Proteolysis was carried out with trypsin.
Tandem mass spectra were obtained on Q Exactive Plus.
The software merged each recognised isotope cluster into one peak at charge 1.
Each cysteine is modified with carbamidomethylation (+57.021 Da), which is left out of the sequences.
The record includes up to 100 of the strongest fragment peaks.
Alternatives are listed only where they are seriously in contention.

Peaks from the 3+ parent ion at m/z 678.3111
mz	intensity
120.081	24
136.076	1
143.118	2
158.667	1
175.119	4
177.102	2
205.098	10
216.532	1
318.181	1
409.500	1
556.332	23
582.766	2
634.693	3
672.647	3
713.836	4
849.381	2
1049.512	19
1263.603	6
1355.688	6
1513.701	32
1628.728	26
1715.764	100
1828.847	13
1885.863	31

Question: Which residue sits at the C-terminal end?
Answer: That is arginine (R).

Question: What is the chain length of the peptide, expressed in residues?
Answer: The peptide is 18 residues long.

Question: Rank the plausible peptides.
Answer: FGISDSYVDGSSFDPQRR
Conf.: fairly high
Alternative assignments: -

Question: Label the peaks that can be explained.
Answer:
1715.764: y15
1513.701: y13
1885.863: y17
1628.728: y14
120.081: imm(F)
556.332: y4
1049.512: y9
1828.847: y16
205.098: b2
1263.603: y11
713.836: y12 2+
175.119: y1
672.647: precursor-NH3 3+
177.102: a2
849.381: y15-H2O 2+
318.181: b3
136.076: imm(Y)